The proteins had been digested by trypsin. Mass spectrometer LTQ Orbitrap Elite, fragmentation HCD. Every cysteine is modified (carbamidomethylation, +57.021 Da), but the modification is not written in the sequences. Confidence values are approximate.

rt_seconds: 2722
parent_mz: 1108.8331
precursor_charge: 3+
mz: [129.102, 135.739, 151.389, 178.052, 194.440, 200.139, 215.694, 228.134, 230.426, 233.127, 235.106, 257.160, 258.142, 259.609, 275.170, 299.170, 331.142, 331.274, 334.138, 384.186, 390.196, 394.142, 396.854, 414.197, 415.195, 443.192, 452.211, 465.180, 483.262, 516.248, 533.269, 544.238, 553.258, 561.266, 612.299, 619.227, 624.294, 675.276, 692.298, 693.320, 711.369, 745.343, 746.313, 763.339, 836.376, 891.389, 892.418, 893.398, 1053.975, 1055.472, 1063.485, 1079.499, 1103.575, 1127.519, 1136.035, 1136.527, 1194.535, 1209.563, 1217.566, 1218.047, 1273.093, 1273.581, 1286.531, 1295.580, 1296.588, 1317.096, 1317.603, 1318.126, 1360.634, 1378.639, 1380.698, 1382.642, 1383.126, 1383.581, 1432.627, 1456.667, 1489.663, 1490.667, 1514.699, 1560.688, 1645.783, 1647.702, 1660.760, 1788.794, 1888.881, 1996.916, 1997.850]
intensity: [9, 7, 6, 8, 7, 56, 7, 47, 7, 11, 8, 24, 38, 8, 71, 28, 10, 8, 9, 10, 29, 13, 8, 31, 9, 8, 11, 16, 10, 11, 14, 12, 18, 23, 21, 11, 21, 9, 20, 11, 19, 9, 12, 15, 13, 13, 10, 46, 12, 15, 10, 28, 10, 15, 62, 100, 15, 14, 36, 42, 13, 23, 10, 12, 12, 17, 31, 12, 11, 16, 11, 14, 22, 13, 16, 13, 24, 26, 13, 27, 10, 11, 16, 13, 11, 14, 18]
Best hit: NLADFMAQYPATNVEVAGHTDSVGPDAYN(+0.98)QK
Confidence: 0.99
Molecular formula: C144H214N38O51S
Bond coverage: 21 of 30
Observed mass: 3323.477 Da
Stretches of unproven order: N1-L2, P10-V14, E15-V16, S22-V23, P25-D26, Q30-K31
Peak identities: y1-H2O+ 129.10, a2+ 200.14, b2+ 228.13, AY internal 235.11, y2-H2O+ 257.16, y2-NH3+ 258.14, y2+ 275.17, b3+ 299.17, MAQ internal 331.14, ADF internal 334.14, PATN internal 384.19, y3+ 390.20, DFM internal 394.14, b4+ 414.20, ADFM internal 465.18, a5+ 533.27, b5-NH3+ 544.24, y4+ 553.26, b5+ 561.27, PATNVE internal 612.30, y5+ 624.29, b6-NH3+ 675.28, b6+ 692.30, y14++ 745.34, b7-NH3+ 746.31, b7+ 763.34, y7+ 836.38, b8+ 891.39, y8+ 893.40, y10+ 1079.50, y22-NH3++ 1127.52, y22++ 1136.04, y11+ 1194.54, y23++ 1217.57, y24-NH3++ 1273.09, y12+ 1295.58, y12+ isotope 1296.59, y25++ 1317.10, y25++ isotope 1317.60, y26++ 1382.64, y13+ 1432.63, y14+ 1489.66, y14+ isotope 1490.67, y15+ 1560.69, y17+ 1788.79